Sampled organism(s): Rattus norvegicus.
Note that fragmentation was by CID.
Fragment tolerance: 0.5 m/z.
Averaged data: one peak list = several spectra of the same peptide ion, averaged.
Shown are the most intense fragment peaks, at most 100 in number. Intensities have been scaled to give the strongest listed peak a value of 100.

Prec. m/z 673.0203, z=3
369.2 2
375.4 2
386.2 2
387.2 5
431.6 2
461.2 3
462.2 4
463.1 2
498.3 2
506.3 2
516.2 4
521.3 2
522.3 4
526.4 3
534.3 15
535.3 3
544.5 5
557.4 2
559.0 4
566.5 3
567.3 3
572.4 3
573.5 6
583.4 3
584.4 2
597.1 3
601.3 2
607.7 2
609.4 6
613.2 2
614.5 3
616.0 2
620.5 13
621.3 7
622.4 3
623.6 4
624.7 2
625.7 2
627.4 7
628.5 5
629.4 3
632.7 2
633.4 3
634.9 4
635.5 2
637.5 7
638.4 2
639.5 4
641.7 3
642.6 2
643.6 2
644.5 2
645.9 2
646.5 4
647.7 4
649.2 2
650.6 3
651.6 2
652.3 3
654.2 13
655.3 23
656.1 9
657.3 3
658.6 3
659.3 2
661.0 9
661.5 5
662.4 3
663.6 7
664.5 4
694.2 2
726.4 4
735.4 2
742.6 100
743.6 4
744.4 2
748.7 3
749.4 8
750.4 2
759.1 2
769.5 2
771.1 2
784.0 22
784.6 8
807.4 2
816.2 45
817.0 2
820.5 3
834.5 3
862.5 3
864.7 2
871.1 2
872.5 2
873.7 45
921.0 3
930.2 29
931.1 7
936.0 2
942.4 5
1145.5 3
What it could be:
#1 SALDFPIKPWIQVDMEK, confident
Mods: none | Cleavages seen: 7 of 16 | Order taken from the database: S1-A2, P6-K8, P9-I11, Q12-V13, D14-K17
Ion assignments:
387.2,b4
522.3,y4
534.3,b5
535.3,b5 M+1
620.5,y15(3+)
742.6,y12(2+)
749.4,y6
750.4,y6 M+1
816.2,y13(2+)
872.5,b8
873.7,y14(2+)
930.2,y15(2+)
1145.5,y9